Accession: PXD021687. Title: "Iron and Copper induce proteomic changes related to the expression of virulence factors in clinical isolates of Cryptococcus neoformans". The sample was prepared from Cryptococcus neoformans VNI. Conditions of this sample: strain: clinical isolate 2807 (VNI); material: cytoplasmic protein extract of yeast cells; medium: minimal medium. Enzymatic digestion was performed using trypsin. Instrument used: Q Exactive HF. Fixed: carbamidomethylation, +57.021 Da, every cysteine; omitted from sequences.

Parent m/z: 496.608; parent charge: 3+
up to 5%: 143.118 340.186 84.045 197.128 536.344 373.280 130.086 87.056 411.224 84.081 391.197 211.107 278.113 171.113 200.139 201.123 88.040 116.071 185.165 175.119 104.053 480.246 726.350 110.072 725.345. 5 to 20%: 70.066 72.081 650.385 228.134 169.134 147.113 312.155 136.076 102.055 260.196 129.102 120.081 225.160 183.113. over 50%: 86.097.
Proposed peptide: LNPVDEGINYIIK [confident, 99%]
Modified residues: none
Bonds covered: 7 of 12
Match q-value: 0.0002
Protein: Oligoribonuclease (CNAG_00288, J9VDS3)
Position in protein: 42-54
Protein's organism: Cryptococcus neoformans
Order not shown by the fragments: L1-N2, P3-G7
Explained peaks: 70.066 is immonium P, 72.081 is immonium V, 84.045 is immonium E-H2O, 84.081 is immonium K-NH3, 86.097 is immonium L/I, 87.056 is immonium N, 88.040 is immonium D, 102.055 is immonium E, 129.102 is y(1)-H2O, 130.086 is y(1)-NH3, 136.076 is immonium Y, 143.118 is int. GI-CO, 147.113 is y(1), 169.134 is int. PV-CO, 171.113 is int. GI, 197.128 is int. PV, 200.139 is a(2), 211.107 is b(2)-NH3, 228.134 is b(2), 260.196 is y(2), 278.113 is int. NY, 312.155 is int. PVD, 373.280 is y(3), 391.197 is int. INY, 536.344 is y(4), 650.385 is y(5), 725.345 is b(7)